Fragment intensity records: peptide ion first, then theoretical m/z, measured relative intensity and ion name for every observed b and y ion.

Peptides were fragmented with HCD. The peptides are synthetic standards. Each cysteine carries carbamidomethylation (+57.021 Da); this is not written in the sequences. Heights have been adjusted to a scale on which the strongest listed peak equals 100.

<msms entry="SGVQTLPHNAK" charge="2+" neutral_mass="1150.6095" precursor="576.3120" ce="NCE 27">
<Mz>145.061 147.113 218.150 244.129 283.656 332.193 372.188 390.722 454.751 469.252 473.235 503.259 504.285 532.796 566.305 586.320 679.389 683.372 780.436 820.431 908.495 934.474 1005.511 1007.563</Mz>
<rel>2 4 5 20 1 9 9 1 17 8 9 1 10 4 100 7 20 1 45 2 21 2 3 1</rel>
<ion>"b2" "y1" "y2" "b3" "y5++" "y3" "b4" "y7++" "y8++" "y4" "b5" "b10++" "y9++" "y10++" "y5" "b6" "y6" "b7" "y7" "b8" "y8" "b9" "b10" "y9"</ion>
</msms>

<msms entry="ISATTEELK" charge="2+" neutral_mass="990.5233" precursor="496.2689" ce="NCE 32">
<Mz>147.113 201.123 260.197 360.692 373.208 389.239 518.282 619.330 720.377 732.341 791.415 878.447</Mz>
<rel>12 37 13 1 1 7 8 18 30 3 63 100</rel>
<ion>"y1" "b2" "y2" "y6++" "b4" "y3" "y4" "y5" "y6" "b7" "y7" "y8"</ion>
</msms>

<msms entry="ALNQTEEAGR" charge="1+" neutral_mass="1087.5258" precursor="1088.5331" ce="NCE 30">
<Mz>175.119 299.171 303.178 427.230 432.220 528.278 561.263 657.320 790.369 914.421</Mz>
<rel>68 22 100 23 79 28 29 19 19 18</rel>
<ion>"y1" "b3" "y3" "b4" "y4" "b5" "y5" "b6" "y7" "b9"</ion>
</msms>

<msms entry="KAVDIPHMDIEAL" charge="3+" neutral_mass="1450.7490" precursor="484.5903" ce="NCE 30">
<Mz>132.102 200.139 203.139 299.208 381.219 414.235 446.739 504.253 527.319 560.795 624.372 625.316 660.834 761.430 892.471 1007.498</Mz>
<rel>77 5 35 5 12 8 5 100 16 44 3 75 30 7 3 3</rel>
<ion>"y1" "b2" "y2" "b3" "b7++" "b4" "b8++" "b9++" "b5" "b10++" "b6" "b11++" "b12++" "b7" "b8" "b9"</ion>
</msms>

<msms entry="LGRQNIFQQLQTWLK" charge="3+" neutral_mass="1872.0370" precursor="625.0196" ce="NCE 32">
<Mz>147.113 228.140 260.197 285.161 327.214 341.703 415.238 446.276 455.272 479.267 522.795 543.296 547.324 569.315 599.838 675.382 682.399 714.391 788.466 829.468 880.484 916.525 957.526 1044.584 1085.585 1191.652 1198.669</Mz>
<rel>17 2 16 9 4 15 5 20 3 16 2 18 35 69 3 41 100 3 60 56 10 53 23 40 14 19 4</rel>
<ion>"y1" "b4++" "y2" "b5++" "b3" "b6++" "b7++" "y3" "b4" "b8++" "y8++" "b9++" "y4" "b5" "b10++" "y5" "b6" "b12++" "y6" "b7" "y14++" "y7" "b8" "y8" "b9" "y9" "b10"</ion>
</msms>

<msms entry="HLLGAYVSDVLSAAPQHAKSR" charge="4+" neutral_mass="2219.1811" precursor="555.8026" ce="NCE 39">
<Mz>175.119 251.150 262.151 299.675 328.182 363.704 364.234 377.716 390.246 412.230 421.256 447.749 461.283 483.267 492.293 526.783 583.325 598.342 632.860 655.356 657.353 726.401 733.889 754.425 823.453 841.457 894.490 956.484 965.528 1052.560 1055.552 1165.644</Mz>
<rel>21 31 9 12 8 6 8 7 13 97 4 35 24 15 48 57 29 45 4 90 6 18 3 17 100 4 20 35 13 22 9 4</rel>
<ion>"y1" "b2" "y2" "y5++" "b6++" "y6++" "b3" "b7++" "y3" "y7++" "b4" "y8++" "y4" "y9++" "b5" "y10++" "y11++" "y5" "y12++" "b6" "y19+++" "y6" "y14++" "b7" "y7" "b8" "y8" "b9" "y9" "y10" "b10" "y11"</ion>
</msms>

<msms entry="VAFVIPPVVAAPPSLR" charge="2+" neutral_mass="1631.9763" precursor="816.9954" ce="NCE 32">
<Mz>171.113 175.119 288.203 318.181 417.250 472.288 503.806 530.334 552.332 569.341 608.874 627.386 640.378 711.415 810.483 823.508 909.552 1006.604 1103.657 1216.741 1315.810 1462.878</Mz>
<rel>3 1 1 46 23 1 4 3 70 10 1 1 4 7 5 1 2 9 100 8 1 1</rel>
<ion>"b2" "y1" "y2" "b3" "b4" "y4" "y10++" "b5" "y11++" "y5" "y12++" "b6" "y6" "y7" "y8" "b8" "y9" "y10" "y11" "y12" "y13" "y14"</ion>
</msms>

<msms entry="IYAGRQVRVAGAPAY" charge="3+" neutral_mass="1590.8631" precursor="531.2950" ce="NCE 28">
<Mz>182.081 253.118 277.155 348.192 350.171 421.208 472.775 522.309 557.828 561.314 586.338 621.857 658.365 670.383 705.902 739.897</Mz>
<rel>68 1 1 1 10 1 1 1 1 1 4 95 6 2 100 3</rel>
<ion>"y1" "y2" "b2" "b3" "y3" "y4" "b8++" "b9++" "b10++" "b5" "b11++" "b12++" "y13++" "b13++" "b14++" "y14++"</ion>
</msms>

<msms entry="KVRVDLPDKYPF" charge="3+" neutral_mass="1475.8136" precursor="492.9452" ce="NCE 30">
<Mz>166.086 228.171 263.139 299.687 356.229 383.692 384.272 404.756 426.202 440.234 462.269 483.340 526.317 554.297 598.367 607.848 625.332 656.375 669.324 674.867 711.451 766.377 879.461 923.531 1051.626</Mz>
<rel>31 1 100 29 21 54 1 4 10 3 6 1 18 2 19 38 4 4 6 11 19 18 2 7 1</rel>
<ion>"y1" "b2" "y2" "b5++" "b6++" "y6++" "b3" "b7++" "y3" "y7++" "b8++" "b4" "b9++" "y4" "b5" "b10++" "y10++" "b11++" "y5" "y11++" "b6" "y6" "y7" "b8" "b9"</ion>
</msms>

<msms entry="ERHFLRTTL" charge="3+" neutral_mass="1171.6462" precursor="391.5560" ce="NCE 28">
<Mz>132.102 212.109 233.150 285.643 286.151 334.197 342.185 375.729 420.235 423.210 444.259 470.759 490.298 521.283 522.309 570.278 603.382 683.362 750.451 887.510</Mz>
<rel>65 63 6 17 65 2 22 14 18 100 4 9 64 39 6 12 68 3 35 1</rel>
<ion>"y1" "b3++" "y2" "b4++" "b2" "y3" "b5++" "y6++" "b6++" "b3" "y7++" "b7++" "y4" "b8++" "y8++" "b4" "y5" "b5" "y6" "y7"</ion>
</msms>

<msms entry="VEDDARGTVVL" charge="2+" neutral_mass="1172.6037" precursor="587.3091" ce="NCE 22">
<Mz>132.102 229.118 231.170 330.239 344.145 422.693 459.172 472.228 521.762 537.775 644.409 686.310 715.446 830.473 844.380 943.448 945.500 1042.516 1074.543</Mz>
<rel>17 26 43 2 5 7 3 54 62 3 2 4 3 3 13 100 38 34 6</rel>
<ion>"y1" "b2" "y2" "y3" "b3" "b8++" "b4" "b9++" "b10++" "y10++" "y6" "b6" "y7" "y8" "b8" "b9" "y9" "b10" "y10"</ion>
</msms>

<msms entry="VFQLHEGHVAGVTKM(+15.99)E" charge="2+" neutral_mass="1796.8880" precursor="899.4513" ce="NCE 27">
<Mz>295.096 375.203 423.191 524.238 623.307 625.346 655.812 680.328 688.359 712.354 751.365 752.407 754.388 776.383 825.925 849.917 850.434 948.469 1044.514 1047.537 1118.574 1173.557 1175.596 1274.664 1310.616 1375.712 1423.700 1503.807</Mz>
<rel>39 51 38 93 6 23 34 39 31 31 39 100 41 43 54 10 40 32 44 56 49 34 13 88 34 8 12 12</rel>
<ion>"y2" "b3" "y3" "y4" "y5" "b5" "y12++" "y6" "b13++" "y13++" "y7" "b14++" "b6" "y14++" "b15++" "y15++" "y8" "b8" "y10" "b9" "b10" "y11" "b11" "b12" "y12" "b13" "y13" "b14"</ion>
</msms>